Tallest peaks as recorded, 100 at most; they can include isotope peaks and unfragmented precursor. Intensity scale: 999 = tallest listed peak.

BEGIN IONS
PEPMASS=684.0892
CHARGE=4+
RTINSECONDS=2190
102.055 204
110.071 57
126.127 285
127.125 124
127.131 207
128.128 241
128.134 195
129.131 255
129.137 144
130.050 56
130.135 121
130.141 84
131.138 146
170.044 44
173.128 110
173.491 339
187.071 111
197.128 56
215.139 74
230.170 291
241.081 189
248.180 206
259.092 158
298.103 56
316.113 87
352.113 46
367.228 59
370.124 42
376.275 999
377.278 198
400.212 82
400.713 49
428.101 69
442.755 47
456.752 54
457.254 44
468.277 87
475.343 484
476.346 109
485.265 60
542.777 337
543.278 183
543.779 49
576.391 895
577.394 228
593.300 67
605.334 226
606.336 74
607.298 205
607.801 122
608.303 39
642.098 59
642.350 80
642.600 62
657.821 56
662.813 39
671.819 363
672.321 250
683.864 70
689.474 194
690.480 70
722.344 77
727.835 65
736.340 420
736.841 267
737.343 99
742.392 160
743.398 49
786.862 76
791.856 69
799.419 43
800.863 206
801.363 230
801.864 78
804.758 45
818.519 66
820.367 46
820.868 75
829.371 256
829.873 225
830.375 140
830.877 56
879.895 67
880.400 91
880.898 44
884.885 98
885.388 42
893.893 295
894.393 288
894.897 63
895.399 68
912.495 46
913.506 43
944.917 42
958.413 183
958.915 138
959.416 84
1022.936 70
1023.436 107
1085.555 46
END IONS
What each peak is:
- 376.275: y1
- 475.343: y2
- 576.391: y3
- 689.474: y4
- 818.519: y5
- 367.228: b1
- 468.277: b2
- 605.334: b3
- 742.392: b4
- 799.419: b5
- 400.212: b5^2+
- 912.495: b6
- 456.752: b6^2+
- 485.265: b7^2+
- 542.777: b8^2+
- 607.298: b9^2+
- 671.819: b10^2+
- 736.340: b11^2+
- 800.863: b12^2+
- 829.371: b13^2+
- 893.893: b14^2+
- 958.413: b15^2+
- 1022.936: b16^2+
- 662.813: b10-18^2+
- 791.856: b12-18^2+
- 820.367: b13-18^2+
- 884.885: b14-18^2+
- 187.071: int. EG
- 197.128: int. IT-18
- 215.139: int. IT
- 241.081: int. EE-18
- 259.092: int. EE
- 298.103: int. EEG-18
- 316.113: int. EEG
- 102.055: immonium E
- 110.071: immonium H
- 230.170: cleaved tag
- 126.127: reporter
- 127.125: reporter
- 127.131: reporter
- 128.128: reporter
- 128.134: reporter
- 129.131: reporter
- 129.137: reporter
- 130.135: reporter
- 130.141: reporter
- 131.138: reporter
- 377.278: y1 isotope
- 400.713: b5^2+ isotope
- 457.254: b6^2+ isotope
- 476.346: y2 isotope
- 543.278: b8^2+ isotope
- 543.779: b8^2+ 2nd isotope
- 577.394: y3 isotope
- 606.336: b3 isotope
- 607.801: b9^2+ isotope
- 608.303: b9^2+ 2nd isotope
- 672.321: b10^2+ isotope
- 690.480: y4 isotope
- 736.841: b11^2+ isotope
- 737.343: b11^2+ 2nd isotope
- 743.398: b4 isotope
- 801.363: b12^2+ isotope
- 801.864: b12^2+ 2nd isotope
- 820.868: b13-18^2+ isotope
- 829.873: b13^2+ isotope
- 830.375: b13^2+ 2nd isotope
- 830.877: b13^2+ 3rd isotope
- 885.388: b14-18^2+ isotope
- 894.393: b14^2+ isotope
- 894.897: b14^2+ 2nd isotope
- 895.399: b14^2+ 3rd isotope
- 913.506: b6 isotope
- 958.915: b15^2+ isotope
- 959.416: b15^2+ 2nd isotope
- 1023.436: b16^2+ isotope
Putative peptide: [TMT6plex]-HTHHGLGDEEEEGEEEITVK[TMT6plex], 99%
Chemical formula: C110[13C]8H183N29[15N]2O43
Monoisotopic mass: 2732.3295 Da
Mass error: -0.7 ppm
Observed mass: 2732.328 Da
Order not shown by the fragments: none

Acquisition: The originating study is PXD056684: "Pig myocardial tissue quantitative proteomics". The biological source of the sample is Sus scrofa domesticus. The digesting enzyme was trypsin. Instrument: Orbitrap Fusion (fragmentation by HCD).